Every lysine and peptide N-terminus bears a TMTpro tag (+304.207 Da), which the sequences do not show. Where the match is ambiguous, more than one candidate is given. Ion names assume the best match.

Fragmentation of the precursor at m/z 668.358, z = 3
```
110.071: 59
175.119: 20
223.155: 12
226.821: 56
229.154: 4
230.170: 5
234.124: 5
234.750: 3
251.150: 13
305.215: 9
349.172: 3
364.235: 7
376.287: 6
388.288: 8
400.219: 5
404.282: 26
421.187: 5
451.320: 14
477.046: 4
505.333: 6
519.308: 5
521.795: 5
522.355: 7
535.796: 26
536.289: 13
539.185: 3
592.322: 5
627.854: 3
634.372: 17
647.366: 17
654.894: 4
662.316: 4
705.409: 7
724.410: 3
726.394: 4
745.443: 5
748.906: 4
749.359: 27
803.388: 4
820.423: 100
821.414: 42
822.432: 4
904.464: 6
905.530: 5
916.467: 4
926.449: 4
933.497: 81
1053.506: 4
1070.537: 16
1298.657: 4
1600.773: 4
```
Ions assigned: 175.12 (y1), 421.19 (y3), 662.32 (y5), 749.36 (y6), 933.50 (y8), 1070.54 (y9), 592.32 (y10^2), 1298.66 (y11), 404.28 (b1), 505.33 (b2), 634.37 (b3), 705.41 (b4), 820.42 (b5), 535.80 (b7^2), 627.85 (b9^2), 916.47 (y8-NH3), 1053.51 (y9-NH3), 726.39 (b11-H2O^2), 376.29 (a1), 223.16 (internal IH-CO), 251.15 (internal IH), 364.24 (internal IHI), 400.22 (internal IASQ), 110.07 (imm(H)), 305.22 (cleaved tag)
Sequence: VTEADIHIASQLMDR, confident, 99%
PTMs: only the fixed ones; Formula: C79[13C]7H144N22[15N]2O28S; Bond coverage: 11 of 14; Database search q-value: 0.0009; Order taken from the database: I8-A9, Q11-L12, M13-D14

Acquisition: Proteolysis was carried out with trypsin. The measurements were made on Orbitrap Fusion Lumos.